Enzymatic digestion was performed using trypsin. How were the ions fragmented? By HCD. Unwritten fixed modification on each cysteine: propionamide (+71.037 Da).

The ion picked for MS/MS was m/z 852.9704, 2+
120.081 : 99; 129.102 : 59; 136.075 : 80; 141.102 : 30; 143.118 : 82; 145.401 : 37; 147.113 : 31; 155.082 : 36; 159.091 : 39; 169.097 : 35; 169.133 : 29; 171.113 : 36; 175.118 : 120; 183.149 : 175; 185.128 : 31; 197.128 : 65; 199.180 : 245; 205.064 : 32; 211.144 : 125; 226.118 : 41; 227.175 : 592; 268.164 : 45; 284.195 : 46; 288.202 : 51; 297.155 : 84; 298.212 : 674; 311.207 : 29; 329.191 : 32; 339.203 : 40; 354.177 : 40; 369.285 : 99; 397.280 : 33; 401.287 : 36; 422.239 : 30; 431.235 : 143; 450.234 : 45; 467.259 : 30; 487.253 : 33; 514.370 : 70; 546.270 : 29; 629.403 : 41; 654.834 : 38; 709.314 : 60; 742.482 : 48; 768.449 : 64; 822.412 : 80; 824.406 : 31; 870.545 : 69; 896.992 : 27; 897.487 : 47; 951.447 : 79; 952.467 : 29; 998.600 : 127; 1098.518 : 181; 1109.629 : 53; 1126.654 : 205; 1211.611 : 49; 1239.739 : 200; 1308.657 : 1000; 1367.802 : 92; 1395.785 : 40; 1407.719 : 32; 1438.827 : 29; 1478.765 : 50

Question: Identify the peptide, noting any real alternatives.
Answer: LLAVPIFELYDNAAR 99%

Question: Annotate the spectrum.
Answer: 120.081 is immonium F | 136.075 is immonium Y | 143.118 is int. AV-CO | 169.133 is int. VP-CO | 171.113 is int. AV | 175.118 is y1 | 183.149 is int. PI-CO | 185.128 is int. LA | 197.128 is int. VP | 199.180 is a2 | 211.144 is int. PI | 227.175 is b2 | 268.164 is int. AVP | 284.195 is int. LAV | 298.212 is b3 | 369.285 is a4 | 397.280 is b4 | 431.235 is y4 | 487.253 is int. PIFE | 546.270 is y5 | 654.834 is y11++ | 709.314 is y6 | 822.412 is y7 | 951.447 is y8 | 1098.518 is y9 | 1211.611 is y10 | 1308.657 is y11 | 1407.719 is y12 | 1478.765 is y13

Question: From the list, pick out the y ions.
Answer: y1, y4, y5, y6, y7, y8, y9, y10, y11, y12 and y13.